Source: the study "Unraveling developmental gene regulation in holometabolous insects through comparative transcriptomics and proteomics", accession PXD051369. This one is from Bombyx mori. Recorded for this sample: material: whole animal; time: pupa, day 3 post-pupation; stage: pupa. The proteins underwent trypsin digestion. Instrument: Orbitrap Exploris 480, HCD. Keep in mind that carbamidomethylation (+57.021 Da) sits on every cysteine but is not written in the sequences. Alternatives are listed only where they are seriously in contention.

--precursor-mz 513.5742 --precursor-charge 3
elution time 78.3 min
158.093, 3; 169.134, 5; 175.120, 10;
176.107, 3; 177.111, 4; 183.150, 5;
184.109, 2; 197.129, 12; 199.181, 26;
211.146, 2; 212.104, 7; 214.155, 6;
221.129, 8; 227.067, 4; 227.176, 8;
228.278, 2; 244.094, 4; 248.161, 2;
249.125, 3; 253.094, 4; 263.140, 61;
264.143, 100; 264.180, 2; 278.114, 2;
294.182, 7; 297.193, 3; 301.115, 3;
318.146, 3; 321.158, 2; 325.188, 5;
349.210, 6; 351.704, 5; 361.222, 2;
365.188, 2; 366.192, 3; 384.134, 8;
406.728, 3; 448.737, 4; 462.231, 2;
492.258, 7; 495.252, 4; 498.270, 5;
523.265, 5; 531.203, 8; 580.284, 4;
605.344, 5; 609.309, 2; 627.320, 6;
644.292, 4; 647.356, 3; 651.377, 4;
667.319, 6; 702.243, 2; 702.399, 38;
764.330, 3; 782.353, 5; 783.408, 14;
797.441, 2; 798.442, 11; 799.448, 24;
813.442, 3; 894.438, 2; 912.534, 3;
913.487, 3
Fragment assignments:
y1	175.120
y4	523.265
y5	580.284
y6	667.319
y7	782.353
b2	253.094
b3	384.134
b4	531.203
b5	644.292
y1-NH3	158.093
y2-NH3	321.158
y7-H2O	764.330
Proposed peptides:
* DHMFLLDSGGQYR	0.90
Theoretical neutral mass: 1537.6984 Da
Mass error: +1.6 ppm
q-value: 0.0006